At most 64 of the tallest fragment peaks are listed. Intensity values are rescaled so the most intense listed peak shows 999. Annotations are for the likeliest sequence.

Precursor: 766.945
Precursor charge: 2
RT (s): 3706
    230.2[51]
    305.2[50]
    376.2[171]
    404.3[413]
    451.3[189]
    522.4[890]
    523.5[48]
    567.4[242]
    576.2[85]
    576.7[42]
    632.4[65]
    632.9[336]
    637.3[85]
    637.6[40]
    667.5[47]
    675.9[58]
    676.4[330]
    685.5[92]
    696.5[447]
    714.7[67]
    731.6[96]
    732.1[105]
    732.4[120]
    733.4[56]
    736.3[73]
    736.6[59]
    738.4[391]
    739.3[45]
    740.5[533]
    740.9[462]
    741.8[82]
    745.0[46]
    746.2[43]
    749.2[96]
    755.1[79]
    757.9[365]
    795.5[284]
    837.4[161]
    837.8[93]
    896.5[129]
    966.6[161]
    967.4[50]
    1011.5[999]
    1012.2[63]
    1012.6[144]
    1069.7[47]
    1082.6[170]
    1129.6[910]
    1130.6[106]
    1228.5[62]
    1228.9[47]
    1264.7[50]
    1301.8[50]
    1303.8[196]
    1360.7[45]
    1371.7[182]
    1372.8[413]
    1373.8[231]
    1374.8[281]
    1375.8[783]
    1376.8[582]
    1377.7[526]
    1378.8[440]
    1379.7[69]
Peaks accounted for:
* 451.3 = y_1
* 522.4 = y_2
* 637.3 = y_3
* 738.4 = y_4
* 837.4 = y_5
* 966.6 = y_6
* 1129.6 = y_7
* 404.3 = b_1
* 567.4 = b_2
* 696.5 = b_3
* 795.5 = b_4
* 896.5 = b_5
* 1011.5 = b_6
* 1082.6 = b_7
* 376.2 = a_1
* 757.9 = precursor-H2O 2+
* 523.5 = y_2 isotope
* 739.3 = y_4 isotope
* 1130.6 = y_7 isotope
Proposed peptide: [TMTpro]-VYEVTDAK[TMTpro]
Assignment confidence: 0.99
Could also be: n/a
Modified residues: a TMTpro tag on the N-terminus and a TMTpro tag on K8; Molecular formula: C57[13C]14H115N11[15N]4O21; Calculated mass: 1531.8743 Da; Backbone bonds with an ion: 7 of 7; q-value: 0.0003; Stretches of unproven order: none

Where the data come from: Sample origin: Streptomyces formicae. Experimental condition: material: whole-cell biomass; medium: SFM agar; time: 5 days growth. The proteins underwent trypsin digestion. Run on Orbitrap Eclipse, fragmented with CID. The fragment scans are low resolution (about ±0.5 m/z).